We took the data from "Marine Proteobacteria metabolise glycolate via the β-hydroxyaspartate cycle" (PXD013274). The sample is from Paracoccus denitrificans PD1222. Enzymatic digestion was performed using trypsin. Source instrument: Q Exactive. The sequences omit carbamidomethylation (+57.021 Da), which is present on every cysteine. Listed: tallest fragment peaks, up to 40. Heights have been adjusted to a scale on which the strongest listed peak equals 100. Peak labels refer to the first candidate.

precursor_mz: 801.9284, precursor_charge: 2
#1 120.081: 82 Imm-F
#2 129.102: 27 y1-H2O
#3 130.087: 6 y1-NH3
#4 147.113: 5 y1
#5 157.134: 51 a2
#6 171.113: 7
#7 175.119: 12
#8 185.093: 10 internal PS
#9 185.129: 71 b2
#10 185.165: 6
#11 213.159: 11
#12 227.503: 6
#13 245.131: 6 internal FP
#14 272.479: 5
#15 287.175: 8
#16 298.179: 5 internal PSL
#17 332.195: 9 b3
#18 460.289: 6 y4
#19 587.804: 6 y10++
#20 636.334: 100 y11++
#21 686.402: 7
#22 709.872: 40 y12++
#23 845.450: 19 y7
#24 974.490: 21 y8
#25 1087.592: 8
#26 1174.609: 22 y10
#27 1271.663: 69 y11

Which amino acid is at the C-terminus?
Lysine, K.

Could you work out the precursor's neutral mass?
The value is 1601.842 Da, the product of (m/z − 1.00728) and 2.

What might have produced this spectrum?
AIFPSLEQQEANKK
Conf.: very strong

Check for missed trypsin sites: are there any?
The number of missed sites is 1: after K13.